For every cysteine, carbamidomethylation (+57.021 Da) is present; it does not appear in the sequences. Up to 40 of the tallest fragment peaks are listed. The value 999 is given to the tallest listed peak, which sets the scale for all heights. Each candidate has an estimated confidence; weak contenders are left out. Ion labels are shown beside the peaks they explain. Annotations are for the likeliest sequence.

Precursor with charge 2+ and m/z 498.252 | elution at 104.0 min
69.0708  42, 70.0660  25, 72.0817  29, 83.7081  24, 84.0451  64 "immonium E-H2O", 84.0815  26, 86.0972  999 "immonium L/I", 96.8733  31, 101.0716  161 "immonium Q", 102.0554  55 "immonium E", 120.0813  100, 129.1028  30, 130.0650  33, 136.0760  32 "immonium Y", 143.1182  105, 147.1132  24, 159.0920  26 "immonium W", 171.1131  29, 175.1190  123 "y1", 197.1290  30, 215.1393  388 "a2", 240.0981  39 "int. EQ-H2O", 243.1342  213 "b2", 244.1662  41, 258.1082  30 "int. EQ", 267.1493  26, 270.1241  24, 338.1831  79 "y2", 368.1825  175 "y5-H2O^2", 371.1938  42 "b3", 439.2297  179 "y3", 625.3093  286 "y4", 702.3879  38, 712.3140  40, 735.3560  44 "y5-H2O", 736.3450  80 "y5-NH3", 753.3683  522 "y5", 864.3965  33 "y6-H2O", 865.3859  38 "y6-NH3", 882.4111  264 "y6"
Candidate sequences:
1) IEQWTYR: 0.99
Molecular formula: C46H66N12O13
Calculated monoisotopic mass: 994.4872 Da
Explained intensity: 85%
Bonds covered: 6 of 6
Stretches of unproven order: none

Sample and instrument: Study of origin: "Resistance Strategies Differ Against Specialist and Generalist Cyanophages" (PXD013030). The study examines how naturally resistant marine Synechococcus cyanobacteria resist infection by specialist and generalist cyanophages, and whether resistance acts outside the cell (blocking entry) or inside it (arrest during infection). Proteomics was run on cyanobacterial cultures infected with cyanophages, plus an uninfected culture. Conditions of this sample: organism: Synechococcus; treatment: cyanophage infection. Digested with trypsin. Data were collected with HCD fragmentation on Q Exactive.